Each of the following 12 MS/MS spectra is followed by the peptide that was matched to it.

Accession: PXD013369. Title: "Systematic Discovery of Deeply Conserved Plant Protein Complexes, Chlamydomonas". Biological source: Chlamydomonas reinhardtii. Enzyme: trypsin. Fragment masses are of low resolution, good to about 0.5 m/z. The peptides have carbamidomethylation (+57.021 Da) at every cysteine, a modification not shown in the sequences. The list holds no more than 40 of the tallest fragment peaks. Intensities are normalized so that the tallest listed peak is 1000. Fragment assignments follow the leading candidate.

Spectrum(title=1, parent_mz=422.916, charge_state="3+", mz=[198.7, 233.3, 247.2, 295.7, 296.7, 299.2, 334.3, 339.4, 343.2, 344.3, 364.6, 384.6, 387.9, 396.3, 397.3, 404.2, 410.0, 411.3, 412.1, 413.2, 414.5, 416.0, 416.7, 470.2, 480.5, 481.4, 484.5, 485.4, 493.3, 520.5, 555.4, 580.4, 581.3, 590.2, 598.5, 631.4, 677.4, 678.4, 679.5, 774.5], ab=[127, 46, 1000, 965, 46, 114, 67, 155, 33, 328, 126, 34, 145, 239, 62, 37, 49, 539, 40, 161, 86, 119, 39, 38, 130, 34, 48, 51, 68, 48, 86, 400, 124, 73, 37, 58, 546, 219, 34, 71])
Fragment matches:
m/z 580.4: y6
m/z 677.4: y7
m/z 339.4: y7(2+)
m/z 774.5: y8
m/z 387.9: y8(2+)
m/z 520.5: y11(2+)
m/z 299.2: b3
m/z 396.3: b4
m/z 198.7: b4(2+)
m/z 493.3: b5
m/z 247.2: b5(2+)
m/z 295.7: b6(2+)
m/z 344.3: b7(2+)
m/z 397.3: b4 iso1
m/z 581.3: y6 iso1
m/z 678.4: y7 iso1
Best match: RAAPPPPPAPAPK - high
Protein: Uncharacterized protein (CHLRE_02g081250v5, A0A2K3E0L8) | Position in protein: 630-642 | Species: Chlamydomonas reinhardtii | Residues the ladder does not order: R1-A2, P8-K13

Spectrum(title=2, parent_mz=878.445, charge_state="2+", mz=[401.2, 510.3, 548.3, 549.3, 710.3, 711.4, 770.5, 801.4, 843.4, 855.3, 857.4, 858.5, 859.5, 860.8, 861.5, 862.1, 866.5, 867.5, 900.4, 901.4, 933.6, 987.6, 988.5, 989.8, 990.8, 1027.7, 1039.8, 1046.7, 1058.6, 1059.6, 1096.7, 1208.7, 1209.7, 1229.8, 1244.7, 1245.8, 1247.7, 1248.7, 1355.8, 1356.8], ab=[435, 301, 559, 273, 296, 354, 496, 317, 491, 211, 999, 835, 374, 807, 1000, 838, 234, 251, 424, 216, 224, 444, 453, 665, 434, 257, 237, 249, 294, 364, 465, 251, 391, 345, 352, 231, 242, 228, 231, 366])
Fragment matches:
m/z 401.2: y3
m/z 548.3: y4
m/z 711.4: y5
m/z 858.5: y6
m/z 987.6: y7
m/z 1058.6: y8
m/z 1208.7: b10
m/z 1355.8: b11
m/z 510.3: b4-H2O
m/z 1027.7: b9-H2O
m/z 549.3: y4 iso1
m/z 859.5: y6 iso1
Best match: LIDWGLAEFYFPER - fairly high
Protein: non-specific serine/threonine protein kinase (CHLRE_16g665600v5, A8JF80) | Position in protein: 176-189 | Species: Chlamydomonas reinhardtii | Residues the ladder does not order: L1-L6, P12-R14

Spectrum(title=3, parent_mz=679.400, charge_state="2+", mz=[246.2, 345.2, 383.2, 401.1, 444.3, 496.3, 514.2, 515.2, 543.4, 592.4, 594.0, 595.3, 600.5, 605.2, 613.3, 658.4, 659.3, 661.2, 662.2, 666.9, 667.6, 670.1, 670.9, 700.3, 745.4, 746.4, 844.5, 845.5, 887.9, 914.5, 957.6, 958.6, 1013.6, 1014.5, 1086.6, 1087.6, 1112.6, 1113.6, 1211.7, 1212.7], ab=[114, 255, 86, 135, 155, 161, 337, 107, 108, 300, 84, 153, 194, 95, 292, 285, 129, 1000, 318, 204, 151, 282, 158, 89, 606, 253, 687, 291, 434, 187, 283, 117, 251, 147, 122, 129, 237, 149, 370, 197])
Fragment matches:
m/z 246.2: y2
m/z 345.2: y3
m/z 444.3: y4
m/z 543.4: y5
m/z 658.4: y6
m/z 745.4: y7
m/z 844.5: y8
m/z 957.6: y9
m/z 1086.6: y10
m/z 600.5: y11(2+)
m/z 401.1: b4
m/z 514.2: b5
m/z 613.3: b6
m/z 700.3: b7
m/z 914.5: b9
m/z 1013.6: b10
m/z 1112.6: b11
m/z 1211.7: b12
m/z 383.2: b4-H2O
m/z 496.3: b5-H2O
m/z 595.3: b6-H2O
m/z 515.2: b5 iso1
m/z 659.3: y6 iso1
m/z 746.4: y7 iso1
m/z 845.5: y8 iso1
m/z 958.6: y9 iso1
m/z 1014.5: b10 iso1
m/z 1113.6: b11 iso1
m/z 1212.7: b12 iso1
Best match: GTIEIVSDVVVVK - high
Protein: 60S acidic ribosomal protein P0 (CHLRE_12g520500v5, A8J5Z0) | Position in protein: 158-170 | Species: Chlamydomonas reinhardtii | Residues the ladder does not order: G1-T2

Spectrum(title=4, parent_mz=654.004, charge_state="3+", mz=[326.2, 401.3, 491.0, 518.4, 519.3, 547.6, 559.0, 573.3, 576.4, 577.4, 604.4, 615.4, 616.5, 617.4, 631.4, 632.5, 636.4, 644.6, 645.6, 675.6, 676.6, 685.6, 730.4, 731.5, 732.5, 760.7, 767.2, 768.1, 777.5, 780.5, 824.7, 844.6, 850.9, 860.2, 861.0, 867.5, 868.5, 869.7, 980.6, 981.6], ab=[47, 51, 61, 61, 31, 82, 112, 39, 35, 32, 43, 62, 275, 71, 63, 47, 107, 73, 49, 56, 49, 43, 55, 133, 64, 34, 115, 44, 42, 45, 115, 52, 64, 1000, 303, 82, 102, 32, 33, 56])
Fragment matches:
m/z 401.3: y3
m/z 644.6: y6
m/z 731.5: y7
m/z 844.6: y8
m/z 981.6: y9
m/z 767.2: y13(2+)
m/z 824.7: y14(2+)
m/z 860.2: y15(2+)
m/z 616.5: y16(3+)
m/z 559.0: b9(2+)
m/z 615.4: b10(2+)
m/z 780.5: b14(2+)
m/z 732.5: y7 iso1
Best match: IKADYECVHLSAGDLLR - high
Residues the ladder does not order: Y5-V8, A12-D14, L15-R17

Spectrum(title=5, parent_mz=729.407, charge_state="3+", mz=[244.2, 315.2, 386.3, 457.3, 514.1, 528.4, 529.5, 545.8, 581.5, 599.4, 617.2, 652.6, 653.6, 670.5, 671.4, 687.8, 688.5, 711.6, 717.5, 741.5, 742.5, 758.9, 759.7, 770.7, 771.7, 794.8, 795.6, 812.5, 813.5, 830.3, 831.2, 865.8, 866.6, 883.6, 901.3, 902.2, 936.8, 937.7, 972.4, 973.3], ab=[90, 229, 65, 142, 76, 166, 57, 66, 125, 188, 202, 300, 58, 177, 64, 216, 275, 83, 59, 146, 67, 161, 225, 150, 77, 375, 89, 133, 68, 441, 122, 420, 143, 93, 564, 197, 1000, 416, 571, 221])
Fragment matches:
m/z 244.2: y2
m/z 315.2: y3
m/z 386.3: y4
m/z 457.3: y5
m/z 528.4: y6
m/z 599.4: y7
m/z 670.5: y8
m/z 741.5: y9
m/z 812.5: y10
m/z 883.6: y11
m/z 545.8: b14(2+)
m/z 581.5: b15(2+)
m/z 617.2: b16(2+)
m/z 652.6: b17(2+)
m/z 687.8: b18(2+)
m/z 758.9: b20(2+)
m/z 794.8: b21(2+)
m/z 830.3: b22(2+)
m/z 865.8: b23(2+)
m/z 901.3: b24(2+)
m/z 936.8: b25(2+)
m/z 972.4: b26(2+)
m/z 529.5: y6 iso1
m/z 671.4: y8 iso1
m/z 742.5: y9 iso1
m/z 813.5: y10 iso1
Best match: KGPPAAAAAAAAAAAAAAAAAAAAAAPK - fairly high
Protein: TRUD domain-containing protein (CHLRE_01g007651v5, A0A2K3E560) | Position in protein: 644-671 | Species: Chlamydomonas reinhardtii | Residues the ladder does not order: K1-A14, P27-K28

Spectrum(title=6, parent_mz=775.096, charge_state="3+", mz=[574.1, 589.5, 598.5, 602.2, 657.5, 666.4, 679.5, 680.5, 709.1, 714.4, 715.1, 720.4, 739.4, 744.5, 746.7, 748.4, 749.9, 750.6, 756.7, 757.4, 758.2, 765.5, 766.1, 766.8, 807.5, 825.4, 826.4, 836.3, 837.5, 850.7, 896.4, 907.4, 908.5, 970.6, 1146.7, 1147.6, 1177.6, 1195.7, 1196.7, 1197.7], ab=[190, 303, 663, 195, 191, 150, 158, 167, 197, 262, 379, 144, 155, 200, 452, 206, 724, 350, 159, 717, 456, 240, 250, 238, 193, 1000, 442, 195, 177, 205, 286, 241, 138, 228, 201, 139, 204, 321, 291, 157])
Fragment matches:
m/z 657.5: y7
m/z 825.4: y9
m/z 896.4: y10
m/z 1177.6: y13
m/z 589.5: y13(2+)
m/z 709.1: y16(2+)
m/z 744.5: y17(2+)
m/z 970.6: y23(2+)
m/z 765.5: b10
m/z 836.3: b11
m/z 907.4: b12
m/z 1146.7: b15
m/z 574.1: b15(2+)
m/z 714.4: b18(2+)
m/z 749.9: b19(2+)
m/z 666.4: a9
m/z 826.4: y9 iso1
m/z 908.5: b12 iso1
m/z 1147.6: b15 iso1
Best match: AVAAAPAAAAAAPAAPALAPAPSAAPSK - fairly high
Protein: Enhancer of mRNA-decapping protein 4 C-terminal domain-containing protein (CHLRE_12g553100v5, A0A2K3D603) | Position in protein: 1224-1251 | Species: Chlamydomonas reinhardtii | Residues the ladder does not order: A1-A5, P6-A10, P13-A15, P16-L18, P20-A21, P22-K28

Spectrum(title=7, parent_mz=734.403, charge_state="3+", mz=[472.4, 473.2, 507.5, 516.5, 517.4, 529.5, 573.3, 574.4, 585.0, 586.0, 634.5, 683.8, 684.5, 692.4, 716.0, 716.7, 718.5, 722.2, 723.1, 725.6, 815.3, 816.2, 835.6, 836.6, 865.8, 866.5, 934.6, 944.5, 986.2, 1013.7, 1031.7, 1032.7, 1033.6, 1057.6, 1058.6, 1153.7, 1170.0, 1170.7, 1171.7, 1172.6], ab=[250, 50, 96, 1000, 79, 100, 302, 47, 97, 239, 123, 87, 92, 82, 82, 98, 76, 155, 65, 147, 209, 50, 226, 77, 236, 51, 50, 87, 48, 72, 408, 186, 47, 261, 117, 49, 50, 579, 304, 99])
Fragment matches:
m/z 472.4: y4
m/z 573.3: y5
m/z 835.6: y7
m/z 934.6: y8
m/z 1031.7: y9
m/z 516.5: y9(2+)
m/z 944.5: b8
m/z 1057.6: b9
m/z 529.5: b9(2+)
m/z 1170.7: b10
m/z 586.0: b10(2+)
m/z 634.5: b11(2+)
m/z 683.8: b12(2+)
m/z 865.8: b15(2+)
m/z 718.5: y6-H2O
m/z 1013.7: y9-H2O
m/z 507.5: y9-H2O(2+)
m/z 986.2: y17-H2O(2+)
m/z 1153.7: b10-NH3
m/z 815.3: b14(2+) or y14-H2O(2+)
m/z 473.2: y4 iso1
m/z 574.4: y5 iso1
m/z 836.6: y7 iso1
m/z 1032.7: y9 iso1
m/z 1058.6: b9 iso1
m/z 1171.7: b10 iso1
Best match: VLVENMEELLPVVYTPTVR - fairly high
Protein: Uncharacterized protein (CHLRE_06g251400v5, A8HYN3) | Position in protein: 145-163 | Species: Chlamydomonas reinhardtii | Residues the ladder does not order: V1-E8, V13-Y14, P16-R19

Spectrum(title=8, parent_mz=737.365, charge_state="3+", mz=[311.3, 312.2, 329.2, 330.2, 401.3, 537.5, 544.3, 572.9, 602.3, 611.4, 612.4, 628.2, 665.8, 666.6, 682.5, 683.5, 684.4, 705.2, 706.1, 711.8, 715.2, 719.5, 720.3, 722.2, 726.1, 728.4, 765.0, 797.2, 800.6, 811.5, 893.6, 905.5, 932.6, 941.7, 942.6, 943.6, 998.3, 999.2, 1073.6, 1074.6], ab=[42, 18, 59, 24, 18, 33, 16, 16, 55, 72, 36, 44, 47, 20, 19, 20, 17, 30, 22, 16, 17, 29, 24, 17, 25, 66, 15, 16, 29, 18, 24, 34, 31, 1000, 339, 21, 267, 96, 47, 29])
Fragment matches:
m/z 611.4: y6
m/z 941.7: y18(2+)
m/z 628.2: y18(3+)
m/z 998.3: y19(2+)
m/z 665.8: y19(3+)
m/z 329.2: b3
m/z 800.6: b15(2+)
m/z 932.6: y18-H2O(2+)
m/z 311.3: b3-H2O
m/z 537.5: b6-NH3
m/z 612.4: y6 iso1
Best match: SKLPGAEEEAEEEEAPAAKPK - fairly high
Protein: Eukaryotic translation initiation factor 5B (CHLRE_02g078100v5, A0A2K3E0D8) | Position in protein: 276-296 | Species: Chlamydomonas reinhardtii | Residues the ladder does not order: S1-K2, P4-A15, P16-K21

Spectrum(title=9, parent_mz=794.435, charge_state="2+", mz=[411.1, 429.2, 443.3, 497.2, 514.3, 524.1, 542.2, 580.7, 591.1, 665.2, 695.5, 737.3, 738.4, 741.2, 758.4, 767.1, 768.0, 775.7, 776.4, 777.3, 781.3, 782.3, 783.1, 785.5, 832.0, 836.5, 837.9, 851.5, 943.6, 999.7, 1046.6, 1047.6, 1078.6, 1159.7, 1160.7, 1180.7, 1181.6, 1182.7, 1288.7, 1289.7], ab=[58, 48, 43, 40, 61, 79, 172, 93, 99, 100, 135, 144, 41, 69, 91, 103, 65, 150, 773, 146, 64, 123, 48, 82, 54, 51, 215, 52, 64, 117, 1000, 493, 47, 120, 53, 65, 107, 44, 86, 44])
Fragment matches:
m/z 737.3: y6
m/z 836.5: y7
m/z 1046.6: y9
m/z 1159.7: y10
m/z 580.7: y10(2+)
m/z 1288.7: y11
m/z 429.2: b4
m/z 542.2: b5
m/z 851.5: b8
m/z 411.1: b4-H2O
m/z 514.3: a5
m/z 785.5: precursor-H2O(2+)
m/z 738.4: y6 iso1
m/z 1047.6: y9 iso1
m/z 1160.7: y10 iso1
m/z 1289.7: y11 iso1
Best match: EAVELPLVQADLYK - fairly high
Protein: 26S proteasome regulatory subunit 6B homolog (CHLRE_09g402450v5, A0A2K3DCQ1) | Position in protein: 175-188 | Species: Chlamydomonas reinhardtii | Residues the ladder does not order: E1-V3, P6-L7, Q9-K14

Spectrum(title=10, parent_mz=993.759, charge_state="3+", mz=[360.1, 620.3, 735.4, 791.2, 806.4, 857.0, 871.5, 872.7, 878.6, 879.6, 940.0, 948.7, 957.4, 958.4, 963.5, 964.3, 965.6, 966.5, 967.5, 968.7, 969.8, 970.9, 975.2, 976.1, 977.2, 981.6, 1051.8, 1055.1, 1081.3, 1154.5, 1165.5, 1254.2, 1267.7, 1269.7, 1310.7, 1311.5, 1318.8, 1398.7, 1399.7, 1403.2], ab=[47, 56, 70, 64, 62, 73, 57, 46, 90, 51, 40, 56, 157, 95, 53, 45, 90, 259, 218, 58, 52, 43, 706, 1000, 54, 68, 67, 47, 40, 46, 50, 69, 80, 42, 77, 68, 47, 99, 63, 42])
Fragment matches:
m/z 360.1: y3
m/z 620.3: y5
m/z 735.4: y6
m/z 806.4: y7
m/z 1165.5: y10
m/z 791.2: y14(2+)
m/z 857.0: y15(2+)
m/z 1055.1: y19(2+)
m/z 1318.8: y23(2+)
m/z 871.5: b7
m/z 1154.5: b10
m/z 1267.7: b11
m/z 1398.7: b12
m/z 965.6: b17(2+)
m/z 1254.2: b22(2+)
m/z 1310.7: b23(2+)
m/z 1403.2: b25(2+)
m/z 940.0: y17-H2O(2+)
m/z 1399.7: b12 iso1
Best match: VLMPDEWDPALMGDDEDDEADFINAR - fairly high
Protein: Nucleoside diphosphate kinase 6 (CHLRE_16g654300v5, Q69B19) | Position in protein: 202-227 | Species: Chlamydomonas reinhardtii | Residues the ladder does not order: V1-M3, P4-W7, D8-A10, G13-E16, D18-E19, N24-A25

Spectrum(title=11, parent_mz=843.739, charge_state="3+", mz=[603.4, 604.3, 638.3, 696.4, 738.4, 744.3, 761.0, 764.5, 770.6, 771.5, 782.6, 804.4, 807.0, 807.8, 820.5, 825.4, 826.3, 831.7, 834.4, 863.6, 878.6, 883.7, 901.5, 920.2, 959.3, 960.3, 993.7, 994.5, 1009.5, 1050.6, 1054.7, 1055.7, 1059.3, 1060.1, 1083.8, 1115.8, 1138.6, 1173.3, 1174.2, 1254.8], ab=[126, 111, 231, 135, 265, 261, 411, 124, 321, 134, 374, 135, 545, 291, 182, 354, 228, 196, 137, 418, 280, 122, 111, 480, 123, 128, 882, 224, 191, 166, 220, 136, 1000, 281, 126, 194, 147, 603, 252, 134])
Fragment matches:
m/z 764.5: y7
m/z 878.6: y8
m/z 1009.5: y9
m/z 1138.6: y10
m/z 638.3: y11(2+)
m/z 738.4: y13(2+)
m/z 807.0: y14(2+)
m/z 863.6: y15(2+)
m/z 920.2: y16(2+)
m/z 993.7: y17(2+)
m/z 1059.3: y18(2+)
m/z 1115.8: y19(2+)
m/z 744.3: y19(3+)
m/z 1173.3: y20(2+)
m/z 782.6: y20(3+)
m/z 820.5: y21(3+)
m/z 804.4: b7
m/z 1054.7: b9
m/z 1254.8: b11
m/z 696.4: b12(2+)
m/z 761.0: b13(2+)
m/z 883.7: b15(2+)
m/z 1055.7: b9 iso1
Best match: ALDIMFLLHAEHEMNCSTAAVR - high
Protein: Citrate synthase (CHLRE_03g149100v5, A0A2K3DVJ7) | Position in protein: 261-282 | Species: Chlamydomonas reinhardtii | Residues the ladder does not order: A10-E11, C16-R22

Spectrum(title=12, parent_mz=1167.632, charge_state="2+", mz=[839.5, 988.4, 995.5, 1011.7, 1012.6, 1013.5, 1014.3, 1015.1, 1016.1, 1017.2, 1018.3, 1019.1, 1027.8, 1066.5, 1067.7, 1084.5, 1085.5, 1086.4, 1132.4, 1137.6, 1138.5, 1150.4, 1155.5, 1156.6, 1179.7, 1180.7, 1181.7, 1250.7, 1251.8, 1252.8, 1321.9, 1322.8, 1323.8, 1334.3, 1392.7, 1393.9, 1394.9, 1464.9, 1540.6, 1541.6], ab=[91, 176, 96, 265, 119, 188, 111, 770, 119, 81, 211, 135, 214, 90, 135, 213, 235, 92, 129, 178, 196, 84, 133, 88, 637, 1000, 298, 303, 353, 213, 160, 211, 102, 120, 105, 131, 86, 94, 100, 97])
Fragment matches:
m/z 1011.7: y10
m/z 1179.7: y12
m/z 1250.7: y13
m/z 1321.9: y14
m/z 1013.5: b13
m/z 1084.5: b14
m/z 1155.5: b15
m/z 995.5: b13-H2O
m/z 1066.5: b14-H2O
m/z 1137.6: b15-H2O
m/z 1138.5: b15-NH3
m/z 1392.7: y15 or a18
m/z 1012.6: y10 iso1
m/z 1156.6: b15 iso1
Best match: ASQGATAAAAAAAAAPAPVATVAGLQR - fairly high
Protein: Uncharacterized protein (CHLRE_07g324000v5, A0A2K3DJ82) | Position in protein: 1463-1489 | Species: Chlamydomonas reinhardtii | Residues the ladder does not order: A1-A13, P16-A17, P18-R27